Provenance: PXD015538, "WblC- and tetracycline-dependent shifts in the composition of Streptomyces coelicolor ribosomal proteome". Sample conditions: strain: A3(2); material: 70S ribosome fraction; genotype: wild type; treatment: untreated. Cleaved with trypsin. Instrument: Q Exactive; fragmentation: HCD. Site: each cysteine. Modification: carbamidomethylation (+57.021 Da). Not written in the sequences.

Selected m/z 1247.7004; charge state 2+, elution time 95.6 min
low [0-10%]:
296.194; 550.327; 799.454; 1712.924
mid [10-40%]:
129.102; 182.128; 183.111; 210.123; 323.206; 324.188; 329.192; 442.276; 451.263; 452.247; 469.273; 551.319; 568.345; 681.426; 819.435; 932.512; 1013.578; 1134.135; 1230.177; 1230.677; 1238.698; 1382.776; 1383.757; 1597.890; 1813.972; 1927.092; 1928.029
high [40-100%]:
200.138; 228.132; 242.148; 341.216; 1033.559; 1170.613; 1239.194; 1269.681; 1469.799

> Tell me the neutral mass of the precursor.
Multiplying (m/z − 1.00728) by 2 gives a neutral mass of 2493.386 Da.

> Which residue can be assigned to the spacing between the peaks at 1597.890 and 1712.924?
The residue mass of aspartate (D) is 115.027, which matches the gap of 115.034.

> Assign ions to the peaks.
329.192 -> y3 | 442.276 -> y4 | 819.435 -> y7 | 932.512 -> y8 | 1033.559 -> y9 | 1170.613 -> y10 | 1269.681 -> y11 | 1382.776 -> y12 | 1469.799 -> y13 | 1597.890 -> y14 | 799.454 -> y14^2 | 1712.924 -> y15 | 1813.972 -> y16 | 1927.092 -> y17 | 1013.578 -> y18^2 | 1134.135 -> y20^2 | 228.132 -> b2 | 341.216 -> b3 | 469.273 -> b4 | 568.345 -> b5 | 681.426 -> b6 | 210.123 -> b2-18 | 323.206 -> b3-18 | 324.188 -> b3-17 | 451.263 -> b4-18 | 452.247 -> b4-17 | 550.327 -> b5-18 | 551.319 -> b5-17 | 200.138 -> a2 | 1238.698 -> precursor-18^2 | 1239.194 -> precursor-17^2 | 242.148 -> int(LQ)

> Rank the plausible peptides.
QVLQVITDKSIVHTLFTEIGPR (0.99)

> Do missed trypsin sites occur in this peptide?
1, located after K9.

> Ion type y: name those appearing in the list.
y3, y4, y7, y8, y9, y10, y11, y12, y13, y14, y15, y16, y17, y18 and y20.